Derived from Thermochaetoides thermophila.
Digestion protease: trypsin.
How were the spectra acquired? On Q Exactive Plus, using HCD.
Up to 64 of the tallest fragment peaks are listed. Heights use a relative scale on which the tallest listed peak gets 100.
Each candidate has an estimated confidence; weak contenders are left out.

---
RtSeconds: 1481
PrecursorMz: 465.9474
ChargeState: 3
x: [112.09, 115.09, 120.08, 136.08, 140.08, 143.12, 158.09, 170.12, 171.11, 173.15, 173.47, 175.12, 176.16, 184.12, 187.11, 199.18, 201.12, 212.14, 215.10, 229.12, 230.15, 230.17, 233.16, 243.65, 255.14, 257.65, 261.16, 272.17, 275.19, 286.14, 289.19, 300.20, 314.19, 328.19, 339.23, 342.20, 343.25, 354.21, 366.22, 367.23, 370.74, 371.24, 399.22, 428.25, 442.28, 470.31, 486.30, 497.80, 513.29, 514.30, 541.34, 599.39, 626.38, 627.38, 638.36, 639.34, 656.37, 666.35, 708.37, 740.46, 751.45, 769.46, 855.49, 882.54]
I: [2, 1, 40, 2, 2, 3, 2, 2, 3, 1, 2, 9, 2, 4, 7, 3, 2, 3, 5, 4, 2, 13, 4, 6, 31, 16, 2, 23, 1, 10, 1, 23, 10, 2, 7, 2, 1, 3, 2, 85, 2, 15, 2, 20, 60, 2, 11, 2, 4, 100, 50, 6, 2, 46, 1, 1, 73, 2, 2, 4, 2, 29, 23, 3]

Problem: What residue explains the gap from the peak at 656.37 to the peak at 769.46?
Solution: Spacing 113.09 -> leucine or isoleucine (L/I), residue mass 113.08.

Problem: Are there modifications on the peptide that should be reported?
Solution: Yes, this peptide has a TMT 6/10/11-plex tag on the N-terminus.

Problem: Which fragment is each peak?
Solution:
* 175.12 = y1 +R
* 272.17 = y2 +P
* 371.24 = y3 +V
* 442.28 = y4 +A
* 541.34 = y5 +V
* 656.37 = y6 +D
* 769.46 = y7 +L
* 882.54 = y8 +L
* 367.23 = b1 +(+229.16)-H
* 184.12 = b1++
* 514.30 = b2 +F
* 257.65 = b2++
* 627.38 = b3 +L
* 314.19 = b3++
* 740.46 = b4 +L
* 370.74 = b4++
* 855.49 = b5 +D
* 428.25 = b5++
* 158.09 = y1-NH3
* 255.14 = y2-NH3
* 354.21 = y3-NH3
* 638.36 = y6-H2O
* 639.34 = y6-NH3
* 751.45 = y7-H2O
* 339.23 = a1
* 486.30 = a2
* 599.39 = a3
* 143.12 = int. VA-CO
* 171.11 = int. VA
* 187.11 = int. DV-CO
* 201.12 = int. LD-CO
* 215.10 = int. DV
* 229.12 = int. LD
* 233.16 = int. FL-CO
* 261.16 = int. FL
* 286.14 = int. DVA
* 328.19 = int. LDV
* 342.20 = int. LLD
* 399.22 = int. LDVA
* 112.09 = imm. R-NH3
* 120.08 = imm. F
* 230.17 = whole tag

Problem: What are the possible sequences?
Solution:
- (+229.16)-HFLLDVAVPR (prob. 0.99)

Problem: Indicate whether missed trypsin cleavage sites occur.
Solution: None.